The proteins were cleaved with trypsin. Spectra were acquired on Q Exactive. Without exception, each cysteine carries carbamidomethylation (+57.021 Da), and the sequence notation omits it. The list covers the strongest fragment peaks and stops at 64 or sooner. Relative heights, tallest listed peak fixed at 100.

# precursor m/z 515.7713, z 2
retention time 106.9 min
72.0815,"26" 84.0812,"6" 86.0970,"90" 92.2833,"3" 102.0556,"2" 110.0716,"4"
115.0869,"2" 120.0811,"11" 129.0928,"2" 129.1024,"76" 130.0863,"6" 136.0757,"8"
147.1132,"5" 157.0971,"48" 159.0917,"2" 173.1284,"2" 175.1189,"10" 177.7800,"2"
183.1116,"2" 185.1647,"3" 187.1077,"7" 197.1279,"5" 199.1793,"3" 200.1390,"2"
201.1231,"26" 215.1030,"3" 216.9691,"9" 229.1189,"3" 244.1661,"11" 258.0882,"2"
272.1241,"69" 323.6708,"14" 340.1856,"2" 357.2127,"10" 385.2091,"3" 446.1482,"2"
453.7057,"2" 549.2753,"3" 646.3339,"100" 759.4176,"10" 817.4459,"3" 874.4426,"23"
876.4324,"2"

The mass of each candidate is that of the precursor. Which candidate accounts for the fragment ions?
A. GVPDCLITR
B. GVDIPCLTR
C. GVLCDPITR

Answer: B
Matches (b and y ions) = 3 for A, 9 for B and 3 for C.

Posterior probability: 99%
Marked peaks: 72.08 [immonium V], 86.10 [immonium L/I], 129.10 [a2], 157.10 [b2], 175.12 [y1], 187.11 [VD-CO internal], 201.12 [DI-CO internal], 215.10 [VD internal], 229.12 [DI internal], 258.09 [PC internal], 272.12 [b3], 323.67 [y5++], 357.21 [a4], 385.21 [b4], 549.28 [y4], 646.33 [y5], 759.42 [y6], 874.44 [y7]